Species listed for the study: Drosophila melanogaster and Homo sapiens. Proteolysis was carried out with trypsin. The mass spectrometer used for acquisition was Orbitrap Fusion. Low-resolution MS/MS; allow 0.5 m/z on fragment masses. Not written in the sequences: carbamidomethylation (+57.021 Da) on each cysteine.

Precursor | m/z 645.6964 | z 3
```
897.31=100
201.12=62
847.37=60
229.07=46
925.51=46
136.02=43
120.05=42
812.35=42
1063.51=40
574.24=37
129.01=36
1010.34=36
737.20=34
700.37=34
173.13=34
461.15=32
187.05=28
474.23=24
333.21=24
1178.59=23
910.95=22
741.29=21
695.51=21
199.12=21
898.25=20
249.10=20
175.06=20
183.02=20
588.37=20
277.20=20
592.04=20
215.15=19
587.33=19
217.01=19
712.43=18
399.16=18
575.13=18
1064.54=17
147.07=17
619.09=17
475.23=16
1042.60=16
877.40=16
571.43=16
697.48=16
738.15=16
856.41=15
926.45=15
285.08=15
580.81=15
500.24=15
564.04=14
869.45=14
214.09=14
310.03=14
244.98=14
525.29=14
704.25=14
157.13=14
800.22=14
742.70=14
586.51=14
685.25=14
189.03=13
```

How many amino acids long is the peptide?
It has 17 residues.

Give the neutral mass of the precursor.
The neutral mass is 1934.067 Da, from (m/z − 1.00728) × 3.

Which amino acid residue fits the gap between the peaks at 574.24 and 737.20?
Gap 162.96: tyrosine (Y), residue mass 163.06.

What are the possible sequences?
KITLAVDALICYLQASR
Reliability: firm, 99%

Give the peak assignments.
immonium Y at 136.02 | y1 at 175.06 | a2 at 214.09 | b4++ at 229.07 | y2-NH3 at 244.98 | y3 at 333.21 | y4 at 461.15 | y5 at 574.24 | y5 isotope at 575.13 | y6 at 737.20 | y6 isotope at 738.15 | b7 at 741.29 | b8 at 812.35 | y15++ at 847.37 | y7 at 897.31 | y7 isotope at 898.25 | b9 at 925.51 | b9 isotope at 926.45 | y8 at 1010.34

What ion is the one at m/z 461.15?
mz=461.15; ion=y4; description=the last 4 residues (QASR), charge 1+